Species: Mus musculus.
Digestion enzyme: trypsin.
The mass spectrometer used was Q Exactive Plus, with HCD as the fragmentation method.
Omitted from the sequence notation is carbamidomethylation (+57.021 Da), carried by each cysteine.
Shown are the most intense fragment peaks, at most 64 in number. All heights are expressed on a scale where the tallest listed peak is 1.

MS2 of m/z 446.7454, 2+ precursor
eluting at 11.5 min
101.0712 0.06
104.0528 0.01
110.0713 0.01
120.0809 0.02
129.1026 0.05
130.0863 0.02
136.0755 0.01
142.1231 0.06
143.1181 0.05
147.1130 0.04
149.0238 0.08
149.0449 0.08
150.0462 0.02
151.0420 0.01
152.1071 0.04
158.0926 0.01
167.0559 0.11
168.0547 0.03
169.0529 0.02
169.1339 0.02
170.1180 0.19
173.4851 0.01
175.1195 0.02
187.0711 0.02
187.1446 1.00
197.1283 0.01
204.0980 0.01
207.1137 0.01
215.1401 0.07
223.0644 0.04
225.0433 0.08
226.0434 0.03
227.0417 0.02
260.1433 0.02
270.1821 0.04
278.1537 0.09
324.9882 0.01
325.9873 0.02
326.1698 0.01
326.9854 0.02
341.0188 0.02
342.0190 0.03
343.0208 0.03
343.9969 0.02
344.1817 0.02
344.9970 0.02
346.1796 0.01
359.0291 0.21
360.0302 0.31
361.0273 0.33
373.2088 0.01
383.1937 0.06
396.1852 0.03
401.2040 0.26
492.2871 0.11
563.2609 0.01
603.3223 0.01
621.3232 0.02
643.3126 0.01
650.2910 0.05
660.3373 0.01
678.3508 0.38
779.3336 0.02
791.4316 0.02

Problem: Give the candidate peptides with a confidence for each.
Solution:
* TIGEK[hydroxyisobutyryl]MK (0.90)

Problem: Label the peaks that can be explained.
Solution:
147.1130: y(1)+
278.1537: y(2)+
492.2871: y(3)+
621.3232: y(4)+
678.3508: y(5)+
791.4316: y(6)+
215.1401: b(2)+
401.2040: b(4)+
129.1026: y(1)-H2O+
130.0863: y(1)-NH3+
260.1433: y(2)-H2O+
603.3223: y(4)-H2O+
660.3373: y(5)-H2O+
197.1283: b(2)-H2O+
383.1937: b(4)-H2O+
187.1446: a(2)+
373.2088: a(4)+
187.0711: internal GE
326.1698: internal EK[hydroxyisobutyryl]-H2O
344.1817: internal EK[hydroxyisobutyryl]
346.1796: internal K[hydroxyisobutyryl]M
104.0528: immonium M

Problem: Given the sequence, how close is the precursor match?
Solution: The error is +3.0 ppm relative to the theoretical m/z of 446.7441.

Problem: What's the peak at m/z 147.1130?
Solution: m/z 147.1130 = y(1)+; the last residue (K), charge 1+.